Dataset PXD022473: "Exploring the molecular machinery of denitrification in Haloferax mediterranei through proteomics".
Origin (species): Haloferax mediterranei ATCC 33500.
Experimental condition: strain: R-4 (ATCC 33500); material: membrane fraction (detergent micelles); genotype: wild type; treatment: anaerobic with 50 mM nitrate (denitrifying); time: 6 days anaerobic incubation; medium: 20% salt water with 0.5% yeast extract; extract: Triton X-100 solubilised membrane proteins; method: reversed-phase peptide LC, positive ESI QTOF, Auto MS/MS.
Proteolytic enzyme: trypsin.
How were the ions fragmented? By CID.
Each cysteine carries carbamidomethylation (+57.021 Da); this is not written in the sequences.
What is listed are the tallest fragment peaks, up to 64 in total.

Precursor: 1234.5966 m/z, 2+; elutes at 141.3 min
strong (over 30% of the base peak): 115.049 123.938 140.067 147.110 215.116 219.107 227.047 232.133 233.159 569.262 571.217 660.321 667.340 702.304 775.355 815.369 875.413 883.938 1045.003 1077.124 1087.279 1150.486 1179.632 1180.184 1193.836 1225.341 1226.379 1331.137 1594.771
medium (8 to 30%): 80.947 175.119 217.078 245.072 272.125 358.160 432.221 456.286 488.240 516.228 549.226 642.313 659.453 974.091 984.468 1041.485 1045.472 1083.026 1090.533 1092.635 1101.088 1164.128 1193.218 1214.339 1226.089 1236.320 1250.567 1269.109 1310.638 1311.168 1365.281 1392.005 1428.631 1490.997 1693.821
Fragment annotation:
y1 175.119
y2-NH3 215.116
int. EVE 358.160
y4 432.221
y6-H2O 642.313
y6 660.321
b6 702.304
y7 775.355
y16-NH3++ 875.413
y16++ 883.938
y19++ 1041.485
b9 1045.472
precursor-NH3++ 1226.089
y12 1310.638
b14 1594.771
b15 1693.821
ID: ISWDEALTEIAEHVVDEVEAGR (0.90)
PTMs: none; Molecular formula: C107H166N28O39; Theoretical neutral mass: 2467.1867 Da; Precursor error: -3.3 ppm; Explained intensity: 28%; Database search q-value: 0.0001; Source protein: Respiratory nitrate reductase subunit alpha (narG, I3R9M9); Residues: 187-208; Organism: Haloferax mediterranei; Neutral mass: 2467.179 Da